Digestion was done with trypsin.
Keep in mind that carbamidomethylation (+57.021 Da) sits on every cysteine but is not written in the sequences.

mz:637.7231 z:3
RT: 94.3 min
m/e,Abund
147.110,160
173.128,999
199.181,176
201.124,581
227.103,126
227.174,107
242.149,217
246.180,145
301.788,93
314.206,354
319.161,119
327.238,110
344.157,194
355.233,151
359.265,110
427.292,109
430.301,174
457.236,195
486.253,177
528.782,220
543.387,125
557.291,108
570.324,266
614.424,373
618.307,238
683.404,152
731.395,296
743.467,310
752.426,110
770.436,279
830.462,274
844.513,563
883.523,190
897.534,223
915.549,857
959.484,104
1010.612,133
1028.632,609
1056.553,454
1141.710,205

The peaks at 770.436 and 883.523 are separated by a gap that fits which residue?
The observed gap, 113.087, agrees with the residue mass of leucine or isoleucine (L/I), 113.084.

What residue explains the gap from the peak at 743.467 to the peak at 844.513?
That is a gap of 101.046, so it matches threonine (T) (residue mass 101.048).

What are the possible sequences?
SIIISQQLLATEAIAIVK - 99%

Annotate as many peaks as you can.
173.128 -> a2, 199.181 -> int(II-CO), 201.124 -> b2, 227.174 -> int(II), 246.180 -> y2, 314.206 -> b3, 344.157 -> int(SQQ), 359.265 -> y3, 427.292 -> b4, 430.301 -> y4, 457.236 -> int(ISQQ), 543.387 -> y5, 614.424 -> y6, 743.467 -> y7, 752.426 -> b7-H2O, 770.436 -> b7, 844.513 -> y8, 883.523 -> b8, 897.534 -> y9-H2O, 915.549 -> y9, 1010.612 -> y10-H2O, 1028.632 -> y10, 1141.710 -> y11
Likely co-fragmented peptide: AGLIFIGPSPEVIDALGDK (3+), giving 242.149 -> b3, 319.161 -> y3, 355.233 -> b4, 618.307 -> y6, 731.395 -> y7, 830.462 -> y8, 1056.553 -> y10